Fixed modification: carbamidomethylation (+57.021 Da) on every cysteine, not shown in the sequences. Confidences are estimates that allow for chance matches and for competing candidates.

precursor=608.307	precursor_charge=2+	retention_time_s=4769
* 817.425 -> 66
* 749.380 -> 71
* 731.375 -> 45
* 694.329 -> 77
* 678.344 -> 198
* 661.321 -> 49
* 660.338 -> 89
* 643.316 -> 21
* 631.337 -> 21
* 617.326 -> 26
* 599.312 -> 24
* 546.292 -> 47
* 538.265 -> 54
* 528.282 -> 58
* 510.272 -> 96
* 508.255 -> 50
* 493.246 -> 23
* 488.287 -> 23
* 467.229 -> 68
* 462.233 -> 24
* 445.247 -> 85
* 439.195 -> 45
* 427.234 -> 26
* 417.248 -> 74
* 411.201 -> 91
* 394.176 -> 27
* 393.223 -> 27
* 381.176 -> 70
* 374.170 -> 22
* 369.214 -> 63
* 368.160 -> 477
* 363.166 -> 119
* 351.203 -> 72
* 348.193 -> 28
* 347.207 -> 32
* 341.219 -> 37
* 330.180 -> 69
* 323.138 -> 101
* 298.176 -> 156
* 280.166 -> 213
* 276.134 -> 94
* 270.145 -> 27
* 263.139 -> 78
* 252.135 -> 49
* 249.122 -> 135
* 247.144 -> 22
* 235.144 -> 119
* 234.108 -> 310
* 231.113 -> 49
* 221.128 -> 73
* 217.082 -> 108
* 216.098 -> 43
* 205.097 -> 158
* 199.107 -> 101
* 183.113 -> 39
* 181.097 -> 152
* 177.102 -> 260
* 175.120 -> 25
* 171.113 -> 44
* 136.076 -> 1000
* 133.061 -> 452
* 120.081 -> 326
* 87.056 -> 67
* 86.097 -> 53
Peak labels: 87.06 immonium N, 120.08 immonium F, 133.06 y1, 136.08 immonium Y, 171.11 int VA, 177.10 a2, 181.10 int PT-H2O, 199.11 int PT, 205.10 b2, 216.10 y2-H2O, 217.08 y2-NH3, 221.13 int FT-CO, 231.11 int FT-H2O, 234.11 y2, 235.14 int YV-CO, 247.14 int VF, 249.12 int FT, 252.14 int APT-H2O, 263.14 int YV, 270.15 int APT, 280.17 int PTV-H2O, 298.18 int PTV, 330.18 int TVF-H2O, 348.19 int TVF, 363.17 y3-H2O, 368.16 b3, 369.21 int VAPT, 381.18 y3, 445.25 int PTVF, 462.23 y4-H2O, 467.23 b4, 510.27 a5, 538.27 b5, 546.29 int PTVFT, 660.34 y6-H2O, 661.32 y6-NH3, 678.34 y6, 731.38 y7-H2O, 749.38 y7, 817.43 b8-H2O
Peptide call: GFYVAPTVFTN
P(correct): 99%
Modifications: none; Chemical formula: C59H82N12O16; Explained intensity: 84%; Bond coverage: 7 of 10; From protein: aldehyde dehydrogenase (NAD(+)) (SMACR_06449, A0A8S8ZH80); Taxon: Sordaria macrospora; Neutral mass: 1214.599 Da; Peptide ends: one end was not made by the enzyme; Stretches of unproven order: G1-F2, P6-V8

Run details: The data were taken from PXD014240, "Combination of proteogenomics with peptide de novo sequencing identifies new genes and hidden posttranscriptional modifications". The sample under study is from Sordaria macrospora. The sample: strain: R19027 (wild type); genotype: wild type; genome: PRJNA391581; material: mycelium; time: 7 days; medium: BMM liquid medium; method: trypsin digestion, pH 8. The digesting enzyme was trypsin.